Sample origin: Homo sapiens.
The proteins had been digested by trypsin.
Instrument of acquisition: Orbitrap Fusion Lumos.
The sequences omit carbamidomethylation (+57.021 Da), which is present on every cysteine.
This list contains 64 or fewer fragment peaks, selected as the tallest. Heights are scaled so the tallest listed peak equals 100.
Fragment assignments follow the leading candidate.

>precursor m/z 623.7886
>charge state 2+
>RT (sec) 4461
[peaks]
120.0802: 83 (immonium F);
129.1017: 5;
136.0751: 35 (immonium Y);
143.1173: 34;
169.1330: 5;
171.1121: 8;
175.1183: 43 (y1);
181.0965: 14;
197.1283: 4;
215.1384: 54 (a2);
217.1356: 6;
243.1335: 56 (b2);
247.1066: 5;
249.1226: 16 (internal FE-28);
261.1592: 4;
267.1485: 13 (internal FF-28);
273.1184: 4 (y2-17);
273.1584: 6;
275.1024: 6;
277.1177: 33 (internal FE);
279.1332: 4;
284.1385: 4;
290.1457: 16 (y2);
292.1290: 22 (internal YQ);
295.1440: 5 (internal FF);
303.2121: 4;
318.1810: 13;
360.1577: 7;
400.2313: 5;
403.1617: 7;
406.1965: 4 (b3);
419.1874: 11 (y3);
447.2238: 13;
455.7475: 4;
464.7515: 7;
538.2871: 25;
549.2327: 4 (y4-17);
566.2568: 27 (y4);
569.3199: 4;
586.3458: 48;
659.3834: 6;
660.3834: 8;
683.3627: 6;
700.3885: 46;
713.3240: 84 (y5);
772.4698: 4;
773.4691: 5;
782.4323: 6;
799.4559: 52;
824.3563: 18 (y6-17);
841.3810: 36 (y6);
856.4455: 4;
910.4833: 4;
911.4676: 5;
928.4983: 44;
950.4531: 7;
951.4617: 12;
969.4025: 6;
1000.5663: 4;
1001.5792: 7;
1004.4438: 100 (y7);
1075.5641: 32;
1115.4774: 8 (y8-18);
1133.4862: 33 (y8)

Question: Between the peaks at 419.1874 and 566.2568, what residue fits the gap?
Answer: The two peaks differ by 147.0694; this matches phenylalanine (F), residue mass 147.0684.

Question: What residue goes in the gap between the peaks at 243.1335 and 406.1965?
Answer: The spacing comes out at 163.0630. That corresponds to tyrosine (Y), residue mass 163.0633.

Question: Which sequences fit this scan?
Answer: IEYQFFEDR
How sure: high, 99%
Probable co-eluting peptide: GLFEVNPWKR, charge 2, m/z 623.34; its peaks: b2 171.1121, y2 303.2121, b3 318.1810, b4 447.2238, y4 586.3458, y5 700.3885, y6 799.4559, y7 928.4983, y8 1075.5641